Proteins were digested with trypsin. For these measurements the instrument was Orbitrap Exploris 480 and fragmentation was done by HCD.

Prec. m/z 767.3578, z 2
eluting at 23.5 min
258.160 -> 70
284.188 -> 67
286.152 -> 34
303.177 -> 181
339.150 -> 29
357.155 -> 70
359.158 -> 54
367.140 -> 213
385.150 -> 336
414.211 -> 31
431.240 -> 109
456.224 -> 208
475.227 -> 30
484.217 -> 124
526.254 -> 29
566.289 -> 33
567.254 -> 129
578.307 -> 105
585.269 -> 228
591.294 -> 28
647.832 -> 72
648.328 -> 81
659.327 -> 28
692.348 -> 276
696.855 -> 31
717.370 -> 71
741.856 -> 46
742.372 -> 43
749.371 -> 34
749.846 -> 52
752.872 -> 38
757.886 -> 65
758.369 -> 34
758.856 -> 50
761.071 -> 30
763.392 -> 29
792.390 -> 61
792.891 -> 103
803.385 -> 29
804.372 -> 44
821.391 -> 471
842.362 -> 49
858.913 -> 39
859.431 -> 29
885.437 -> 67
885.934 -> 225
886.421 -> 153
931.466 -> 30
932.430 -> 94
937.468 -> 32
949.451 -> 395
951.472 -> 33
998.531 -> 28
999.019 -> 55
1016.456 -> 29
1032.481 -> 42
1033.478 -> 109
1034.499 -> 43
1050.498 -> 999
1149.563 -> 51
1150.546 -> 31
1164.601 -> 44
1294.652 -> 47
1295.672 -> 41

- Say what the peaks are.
  1050.498 y9, 821.391 y7, 949.451 y8, 385.150 b3, 692.348 y6, 585.269 b5, 367.140 b3-H2O, 456.224 a4, 303.177 y3, 567.254 b5-H2O, 484.217 b4, 431.240 y4, 1033.478 y9-NH3, 578.307 y5, 932.430 y8-NH3, 357.155 a3, 359.158 int TQE, 1149.563 y10, 758.856 parent-NH3++, 842.362 b7, 804.372 y7-NH3, 1032.481 y9-H2O, 286.152 y3-NH3, 566.289 y10-H2O++, 414.211 y4-NH3, 475.227 y8++, 803.385 y7-H2O, 659.327 y11-H2O++

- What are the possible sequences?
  {"[Gln->pyro-Glu]-QSWVTQENFQGAR": 0.99}

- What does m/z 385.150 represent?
  At m/z 385.150 the ion is b3, which denotes the first 3 residues (QSW), charge 1+.